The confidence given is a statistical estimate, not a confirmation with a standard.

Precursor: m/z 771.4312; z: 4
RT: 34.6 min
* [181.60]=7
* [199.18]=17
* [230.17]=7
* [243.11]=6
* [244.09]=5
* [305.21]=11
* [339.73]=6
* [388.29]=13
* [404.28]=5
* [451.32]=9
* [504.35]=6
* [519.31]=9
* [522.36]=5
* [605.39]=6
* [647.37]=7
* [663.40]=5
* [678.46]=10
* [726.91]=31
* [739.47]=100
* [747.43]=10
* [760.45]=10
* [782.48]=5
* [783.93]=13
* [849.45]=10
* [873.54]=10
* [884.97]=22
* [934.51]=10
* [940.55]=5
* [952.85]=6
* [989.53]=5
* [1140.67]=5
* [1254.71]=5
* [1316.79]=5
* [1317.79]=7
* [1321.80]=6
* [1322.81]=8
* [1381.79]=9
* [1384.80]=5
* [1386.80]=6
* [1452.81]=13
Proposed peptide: LIGDAAK[+304.2071]NQVAMNPTNTVFDAK[+304.2071]R [fairly high]
Mods: a TMTpro tag on K7 and a TMTpro tag on K22
Formula: C122[13C]14H226N34[15N]4O40S
Source protein: Heat shock cognate 71 kDa protein (Hspa8, P63017)
Organism: Mus musculus
Stretches of unproven order: G3-Q9, P14-T15, T17-V18, F19-D20, A21-R23
Peak annotations: 199.18 (a2) | 244.09 (GDA internal) | 305.21 (whole tag) | 339.73 (y3++) | 678.46 (y3) | 726.91 (y10++) | 783.93 (y11++) | 849.45 (y12++) | 884.97 (y13++) | 934.51 (y14++) | 940.55 (y5) | 952.85 (y21+++) | 989.53 (y15-H2O++) | 1140.67 (y7) | 1254.71 (y8) | 1452.81 (y10)

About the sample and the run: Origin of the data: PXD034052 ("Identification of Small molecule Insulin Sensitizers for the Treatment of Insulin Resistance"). In terms of species, the sample is from Mus musculus. The study develops a luminescence-based high-throughput assay for GLUT4 translocation and identifies a small-molecule insulin sensitizer that acts through Unc119 proteins, independently of PPAR. Proteomics samples were TMTpro 16-plex labelled, pooled and fractionated, so each run holds a mix of conditions. The sample: multiplex: pooled TMTpro-16plex channels of mixed experimental conditions. The sample was digested using trypsin. Fragmentation: HCD; instrument: Orbitrap Eclipse.